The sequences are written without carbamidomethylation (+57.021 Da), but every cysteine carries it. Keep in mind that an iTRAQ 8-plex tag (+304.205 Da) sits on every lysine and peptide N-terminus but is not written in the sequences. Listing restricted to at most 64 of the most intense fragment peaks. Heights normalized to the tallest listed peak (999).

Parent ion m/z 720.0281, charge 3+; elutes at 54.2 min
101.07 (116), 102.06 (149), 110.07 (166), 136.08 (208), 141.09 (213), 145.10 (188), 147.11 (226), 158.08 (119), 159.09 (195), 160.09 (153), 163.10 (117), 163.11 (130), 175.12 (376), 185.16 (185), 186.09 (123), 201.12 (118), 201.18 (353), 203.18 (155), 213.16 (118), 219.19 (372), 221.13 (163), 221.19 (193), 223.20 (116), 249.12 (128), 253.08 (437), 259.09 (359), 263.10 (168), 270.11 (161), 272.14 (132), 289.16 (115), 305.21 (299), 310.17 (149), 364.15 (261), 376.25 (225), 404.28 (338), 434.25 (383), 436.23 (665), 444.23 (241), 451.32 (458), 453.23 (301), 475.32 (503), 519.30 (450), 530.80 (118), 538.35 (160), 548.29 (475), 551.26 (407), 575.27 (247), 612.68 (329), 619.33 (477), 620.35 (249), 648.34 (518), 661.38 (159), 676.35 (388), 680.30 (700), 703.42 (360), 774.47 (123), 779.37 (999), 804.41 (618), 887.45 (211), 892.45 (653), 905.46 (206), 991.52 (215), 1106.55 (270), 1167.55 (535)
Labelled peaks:
175.12 y1 +R
289.16 y2 +N
436.23 y3 +F
551.26 y4 +D
680.30 y5 +E
779.37 y6 +V
892.45 y7 +L
991.52 y8 +V
1106.55 y9 +D
434.25 b1 +E
548.29 b2 +N
619.33 b3 +A
676.35 b4 +G
804.41 b5 +Q
905.46 b6 +T
1167.55 b8 +FD
272.14 y2-NH3
887.45 b6-H2O
185.16 int VL-CO
186.09 int NA
213.16 int VL
221.13 int TF-CO
249.12 int TF
263.10 int FD
364.15 int TFD
101.07 imm(Q)
102.06 imm(E)
Sequence: ENAGQTFDVLVEDFNR - secure, 99%
Formula: C87[13C]7H144N25[15N]O32 | Calculated mass: 2157.0645 Da | Share of listed intensity explained: 50% | Bonds covered: 15 of 15 | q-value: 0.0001 | Observed mass: 2157.062 Da | Peptide ends: one end was not made by the enzyme | Residues whose order the peaks leave open: none

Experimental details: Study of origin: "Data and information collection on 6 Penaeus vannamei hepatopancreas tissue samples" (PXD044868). This one is from Penaeus vannamei. Sample conditions: material: hepatopancreas; treatment: white spot syndrome virus infection; time: 12 h post infection. Digestion was done with trypsin. Instrument: Q Exactive HF.